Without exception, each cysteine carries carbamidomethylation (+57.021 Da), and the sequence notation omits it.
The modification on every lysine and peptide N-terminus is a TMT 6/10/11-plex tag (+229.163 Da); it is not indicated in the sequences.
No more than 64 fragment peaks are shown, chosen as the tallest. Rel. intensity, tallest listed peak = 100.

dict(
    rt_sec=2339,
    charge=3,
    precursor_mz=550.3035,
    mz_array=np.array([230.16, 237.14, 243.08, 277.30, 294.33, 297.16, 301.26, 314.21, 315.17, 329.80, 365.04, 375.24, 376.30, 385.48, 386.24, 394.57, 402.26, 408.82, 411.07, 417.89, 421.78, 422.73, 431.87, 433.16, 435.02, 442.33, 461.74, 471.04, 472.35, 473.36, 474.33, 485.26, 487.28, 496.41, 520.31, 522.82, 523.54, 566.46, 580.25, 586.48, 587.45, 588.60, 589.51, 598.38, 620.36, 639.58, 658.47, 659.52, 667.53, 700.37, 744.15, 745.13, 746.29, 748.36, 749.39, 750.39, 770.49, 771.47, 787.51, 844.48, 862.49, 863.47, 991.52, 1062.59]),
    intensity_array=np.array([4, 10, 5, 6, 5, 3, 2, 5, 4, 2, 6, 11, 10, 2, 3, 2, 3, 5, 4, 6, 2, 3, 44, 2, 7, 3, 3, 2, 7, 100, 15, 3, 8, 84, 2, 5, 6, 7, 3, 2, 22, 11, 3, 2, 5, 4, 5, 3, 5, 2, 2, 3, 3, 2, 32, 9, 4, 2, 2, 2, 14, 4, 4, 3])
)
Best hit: TAM[Oxidation]AEIEANPK [99%]
PTMs: oxidation on M3
Monoisotopic mass: 1647.8908 Da
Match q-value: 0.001
Taxon: Pelagomonas calceolata
Ion assignments: 473.36 y2+; 496.41 b7++; 431.87 b6++; 749.39 b5+; 587.45 y3+; 474.33 y2+ isotope; 862.49 b6+; 375.24 b5++; 588.60 y3+ isotope; 376.30 y1+; 237.14 y2++; 750.39 b5+ isotope; 620.36 b4+; 658.47 y4+; 991.52 b7+; 863.47 b6+ isotope; 402.26 b2+; 1062.59 b8+; 659.52 y4+ isotope; 844.48 b6-H2O+; 787.51 y5+

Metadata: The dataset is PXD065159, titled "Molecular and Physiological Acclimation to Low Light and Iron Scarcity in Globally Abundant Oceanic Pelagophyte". Sample: Pelagomonas calceolata. The study examines how the marine pelagophyte Pelagomonas calceolata acclimates to combined iron and light limitation. Cultures grown at high or low light and iron replete, deplete, or iron-resupplied were sampled at day and night for TMT-labelled proteomics, pooled into five TMT 10-plex sets with internal reference channels and fractionated by high-pH chromatography. Conditions of this sample: strain: CCMP1756; material: cells; medium: Aquil synthetic seawater; mixed conditions: iron replete, deplete and resupply at high and low light, day and night, plus pooled reference; fraction: 3. The proteins underwent trypsin digestion. Mass spectrometer: LTQ Orbitrap Velos. Fragmentation method: CID. Fragment masses are of low resolution, good to about 0.5 m/z.